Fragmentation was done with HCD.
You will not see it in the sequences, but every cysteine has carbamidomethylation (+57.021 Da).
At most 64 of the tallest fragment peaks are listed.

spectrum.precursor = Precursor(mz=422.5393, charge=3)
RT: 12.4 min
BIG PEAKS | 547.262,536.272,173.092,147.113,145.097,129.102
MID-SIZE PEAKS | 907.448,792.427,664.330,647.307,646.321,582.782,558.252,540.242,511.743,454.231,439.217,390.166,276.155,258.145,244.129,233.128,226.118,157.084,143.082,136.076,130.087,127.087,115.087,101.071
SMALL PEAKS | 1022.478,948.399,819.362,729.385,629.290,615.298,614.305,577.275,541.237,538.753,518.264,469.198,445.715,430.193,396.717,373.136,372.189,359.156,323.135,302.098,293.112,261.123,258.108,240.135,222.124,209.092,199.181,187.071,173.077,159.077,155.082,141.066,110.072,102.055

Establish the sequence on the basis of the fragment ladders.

The neutral mass of the precursor (m/z 422.5393, 3+) is 1264.596 Da.

y ladder, read from the C-terminal end, beginning with water plus a proton (19.018):
y1 147.113: +128.095 = K
y2 276.155: +129.042 = E
y3 439.217: +163.062 = Y
y4 536.272: +97.055 = P
y5 664.330: +128.058 = Q
y6 792.427: +128.097 = K
y7 907.448: +115.021 = D
y8 1022.478: +115.030 = D
Remainder from the last y ion to MH+: 243.13 = possibly D + K, or R + S

The b-ion series, read from the N-terminus, with a start of 1.007 (one proton):
b2 173.092: +172.085 = possibly A + T
b3 244.129: +71.037 = A
b4 359.156: +115.027 = D

Partial sequence: [172.085]ADDKQPYEK.

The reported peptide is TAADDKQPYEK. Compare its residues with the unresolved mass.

The gap of 172.085 is TA, calculated 172.085.
Whole peptide: calculated 1264.594 Da, measured 1264.596.

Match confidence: 99%
Peak annotations: a2 (145.10), y1-H2O (129.10), y4 (536.27), b2 (173.09), y1 (147.11), y9^2 (547.26), immonium Q (101.07), y1-NH3 (130.09), y2-H2O (258.15), y5-NH3 (647.31), y7^2 (454.23), y10^2 (582.78), y8^2 (511.74), y2 (276.16), b3 (244.13), internal AA-CO (115.09), y3 (439.22), b3-H2O (226.12), immonium Y (136.08), y7 (907.45), internal PYE (390.17), y6 (792.43), internal PY-CO (233.13), y5-H2O (646.32), y5 (664.33), internal AA (143.08), internal AD-CO (159.08), y8 (1022.48), internal ADD (302.10), internal PY (261.12), immonium E (102.06), internal AD (187.07), b4 (359.16), y9-NH3^2 (538.75), internal ADDK (430.19), y4-H2O (518.26), y6^2 (396.72), b2-H2O (155.08), internal YE (293.11), internal DKQ (372.19), internal AADD (373.14), y7-NH3^2 (445.72), internal AAD (258.11)